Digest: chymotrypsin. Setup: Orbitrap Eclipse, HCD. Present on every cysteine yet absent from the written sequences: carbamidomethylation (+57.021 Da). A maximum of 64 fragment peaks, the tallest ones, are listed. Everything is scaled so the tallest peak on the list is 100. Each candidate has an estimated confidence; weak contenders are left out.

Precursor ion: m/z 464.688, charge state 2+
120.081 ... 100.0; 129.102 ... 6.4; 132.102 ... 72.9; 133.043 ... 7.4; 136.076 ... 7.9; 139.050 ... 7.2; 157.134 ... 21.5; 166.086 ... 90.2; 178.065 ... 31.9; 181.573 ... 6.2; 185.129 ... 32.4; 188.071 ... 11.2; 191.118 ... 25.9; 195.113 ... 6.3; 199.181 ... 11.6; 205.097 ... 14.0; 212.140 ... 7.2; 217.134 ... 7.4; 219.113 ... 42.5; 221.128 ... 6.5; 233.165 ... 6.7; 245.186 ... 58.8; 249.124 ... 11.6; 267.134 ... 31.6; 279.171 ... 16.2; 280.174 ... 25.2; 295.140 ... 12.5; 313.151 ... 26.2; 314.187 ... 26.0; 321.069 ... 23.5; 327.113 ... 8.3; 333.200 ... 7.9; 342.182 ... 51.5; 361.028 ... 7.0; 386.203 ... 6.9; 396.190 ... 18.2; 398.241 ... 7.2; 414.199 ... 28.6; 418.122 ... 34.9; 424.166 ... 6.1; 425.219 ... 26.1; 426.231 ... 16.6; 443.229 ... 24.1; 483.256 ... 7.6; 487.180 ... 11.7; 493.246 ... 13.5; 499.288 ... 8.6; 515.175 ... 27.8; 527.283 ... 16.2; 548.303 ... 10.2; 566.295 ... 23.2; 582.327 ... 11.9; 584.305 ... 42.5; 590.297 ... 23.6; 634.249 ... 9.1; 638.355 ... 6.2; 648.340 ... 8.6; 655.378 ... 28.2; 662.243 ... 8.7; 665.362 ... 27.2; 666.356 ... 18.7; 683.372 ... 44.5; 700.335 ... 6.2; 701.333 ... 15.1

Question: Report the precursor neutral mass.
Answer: By the relation M = (m/z − 1.00728) × 2, M is 927.361 Da.

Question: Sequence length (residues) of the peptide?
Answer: Its length is 7 residues.

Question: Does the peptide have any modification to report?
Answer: None.

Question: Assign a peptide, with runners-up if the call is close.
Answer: CCPPFTF
Confidence: almost certain, 99%

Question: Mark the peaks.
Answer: 166.086: y1, 267.134: y2, 414.199: y3, 321.069: b2, 418.122: b3, 515.175: b4, 662.243: b5, 249.124: y2-H2O, 396.190: y3-H2O, 493.246: y4-H2O, 590.297: y5-H2O, 133.043: a1, 487.180: a4, 634.249: a5, 342.182: internal-PPF, 443.229: internal-PPFT, 120.081: immonium F

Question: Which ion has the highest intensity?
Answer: At m/z 120.081: immonium F, corresponding to the immonium ion of phenylalanine.

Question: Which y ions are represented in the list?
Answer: y1, y2 and y3.